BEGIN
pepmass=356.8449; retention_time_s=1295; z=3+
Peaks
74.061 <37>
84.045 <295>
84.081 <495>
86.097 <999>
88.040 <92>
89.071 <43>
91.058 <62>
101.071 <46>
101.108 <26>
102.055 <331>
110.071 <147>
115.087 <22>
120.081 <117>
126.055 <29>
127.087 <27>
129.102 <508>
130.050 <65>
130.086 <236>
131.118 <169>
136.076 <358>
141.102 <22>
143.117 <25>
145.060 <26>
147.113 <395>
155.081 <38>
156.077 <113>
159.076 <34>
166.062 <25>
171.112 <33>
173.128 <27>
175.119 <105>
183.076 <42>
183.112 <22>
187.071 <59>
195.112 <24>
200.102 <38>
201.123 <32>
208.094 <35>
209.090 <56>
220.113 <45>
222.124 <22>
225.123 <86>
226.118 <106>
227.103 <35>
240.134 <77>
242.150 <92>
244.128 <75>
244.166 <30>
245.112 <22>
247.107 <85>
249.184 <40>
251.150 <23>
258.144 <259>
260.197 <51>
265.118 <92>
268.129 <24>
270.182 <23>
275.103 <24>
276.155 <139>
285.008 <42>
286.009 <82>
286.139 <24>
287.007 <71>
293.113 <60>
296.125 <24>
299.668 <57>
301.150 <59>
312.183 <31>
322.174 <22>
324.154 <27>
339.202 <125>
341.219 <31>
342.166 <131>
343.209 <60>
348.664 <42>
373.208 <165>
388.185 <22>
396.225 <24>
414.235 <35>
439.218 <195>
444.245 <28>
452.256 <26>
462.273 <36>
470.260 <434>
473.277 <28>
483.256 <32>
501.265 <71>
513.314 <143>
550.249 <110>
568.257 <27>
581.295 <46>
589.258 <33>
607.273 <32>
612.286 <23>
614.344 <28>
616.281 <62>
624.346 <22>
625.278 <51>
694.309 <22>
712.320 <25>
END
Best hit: DKLSGEYEK
Assignment confidence: very high
Theoretical neutral mass: 1067.5135 Da | Mass error: -0.6 ppm | Share of listed intensity explained: 56% | Bond coverage: 7 of 8 | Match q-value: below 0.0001 | Protein match: Heat shock 70 kDa protein 4 (Hspa4, Q61316) | Residues: 631-639 | Precursor neutral mass: 1067.513 Da | Order not fixed by the main ion series: D1-K2
Fragment ions: [(147.113, "y1"), (74.061, "y1++"), (276.155, "y2"), (439.218, "y3"), (220.113, "y3++"), (568.257, "y4"), (625.278, "y5"), (712.320, "y6"), (244.128, "b2"), (444.245, "b4"), (501.265, "b5"), (129.102, "y1-H2O"), (130.086, "y1-NH3"), (258.144, "y2-H2O"), (550.249, "y4-H2O"), (607.273, "y5-H2O"), (694.309, "y6-H2O"), (226.118, "b2-H2O"), (227.103, "b2-NH3"), (339.202, "b3-H2O"), (483.256, "b5-H2O"), (388.185, "b7-H2O++"), (88.040, "a1"), (84.045, "imm(E-H2O)"), (84.081, "imm(K-NH3)"), (86.097, "imm(L/I)"), (101.108, "imm(K)"), (102.055, "imm(E)"), (136.076, "imm(Y)")]

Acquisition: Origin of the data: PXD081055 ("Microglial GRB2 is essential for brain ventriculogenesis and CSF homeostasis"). Taxonomy: Mus musculus. Sample conditions: material: whole brain; genotype: wild type (Grb2 fl/fl control). Peptides were generated by digestion with trypsin. The instrument was Q Exactive Plus, and the fragmentation method was HCD.